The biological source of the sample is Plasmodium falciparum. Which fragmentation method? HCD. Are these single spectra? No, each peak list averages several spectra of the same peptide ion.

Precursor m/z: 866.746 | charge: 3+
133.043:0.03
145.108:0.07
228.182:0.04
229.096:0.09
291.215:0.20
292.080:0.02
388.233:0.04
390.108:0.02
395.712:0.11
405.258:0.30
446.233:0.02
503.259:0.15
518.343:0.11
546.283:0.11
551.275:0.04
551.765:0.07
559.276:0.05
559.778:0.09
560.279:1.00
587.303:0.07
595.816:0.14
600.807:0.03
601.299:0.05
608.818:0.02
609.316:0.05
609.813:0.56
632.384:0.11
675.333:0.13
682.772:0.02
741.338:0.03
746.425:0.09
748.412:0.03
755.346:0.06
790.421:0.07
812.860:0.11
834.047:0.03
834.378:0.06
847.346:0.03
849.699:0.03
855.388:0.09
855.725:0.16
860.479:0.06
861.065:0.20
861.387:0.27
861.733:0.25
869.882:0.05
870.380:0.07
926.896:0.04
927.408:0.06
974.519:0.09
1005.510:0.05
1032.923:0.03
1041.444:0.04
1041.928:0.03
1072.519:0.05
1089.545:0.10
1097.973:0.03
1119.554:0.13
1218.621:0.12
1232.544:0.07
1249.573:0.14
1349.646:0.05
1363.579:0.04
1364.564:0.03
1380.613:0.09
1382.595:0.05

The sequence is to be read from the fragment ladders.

Precursor (3+) at m/z 866.746: neutral mass 2597.216 Da.

The y-ion series, read from the C-terminus, with a start of 19.018 (water plus a proton):
y1 291.215: +272.197 = K(+144.10)
y2 405.258: +114.043 = N
y3 518.343: +113.085 = L/I
y4 632.384: +114.041 = N
y5 746.425: +114.041 = N
y6 860.479: +114.054 = N
y7 974.519: +114.040 = N
y8 1089.545: +115.026 = D
y(n) 1249.573: +160.028 = maybe C + G; order not shown
y(n) 1380.613: +131.040 = M
Step from the last y ion to MH+: 1217.61 = residues left unassigned

In the b series, reading runs from the N-terminus and begins at a proton (1.007):
b(n) 790.421: +789.414 = residues left unassigned
b(n) 1005.510: +215.089 = maybe N + T, or Q + S; order not shown
b(n) 1119.554: +114.044 = N
b(n) 1218.621: +99.067 = V
b(n) 1349.646: +131.025 = M

From these steps alone: {789.414}{215.089}NVM{160.028}DNNNNLNK[iTRAQ4plex]. L = Leu or Ile.

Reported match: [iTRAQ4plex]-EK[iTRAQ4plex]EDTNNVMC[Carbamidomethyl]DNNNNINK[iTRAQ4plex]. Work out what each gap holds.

[iTRAQ4plex]-EK[iTRAQ4plex]ED weighs 789.411, for the gap of 789.414.
TN weighs 215.091, for the gap of 215.089.
C[Carbamidomethyl] weighs 160.031, for the gap of 160.028.
Total: 2597.218 Da calculated, 2597.216 Da from the precursor.

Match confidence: 0.98
Assigned peaks: y1 291.215 | y2 405.258 | y3 518.343 | y4 632.384 | y5 746.425 | y6 860.479 | y7 974.519 | y8 1089.545 | y9 1249.573 | y10 1380.613 | b4 790.421 | b4++ 395.712 | b5++ 446.233 | b6 1005.510 | b6++ 503.259 | b7 1119.554 | b7++ 560.279 | b8 1218.621 | b8++ 609.813 | b9 1349.646 | b9++ 675.333 | b10++ 755.346 | b11++ 812.860 | b12++ 869.882 | b13++ 926.896 | y2-NH3 388.233 | y8-NH3 1072.519 | y9-NH3 1232.544 | y10-NH3 1363.579 | b7-H2O++ 551.275 | b7-NH3++ 551.765 | b8-H2O++ 600.807 | b8-NH3++ 601.299 | precursor-NH3+++ 861.065 | internal NN 229.096 | internal MC[Carbamidomethyl] 292.080 | internal C[Carbamidomethyl]DN 390.108 | immonium C(cam) 133.043 | cleaved tag 145.108 | precursor-NH3+++ iso1 861.387 | precursor-NH3+++ iso2 861.733 | b12++ iso1 870.380 | b13++ iso1 927.408 | y10-NH3 iso1 1364.564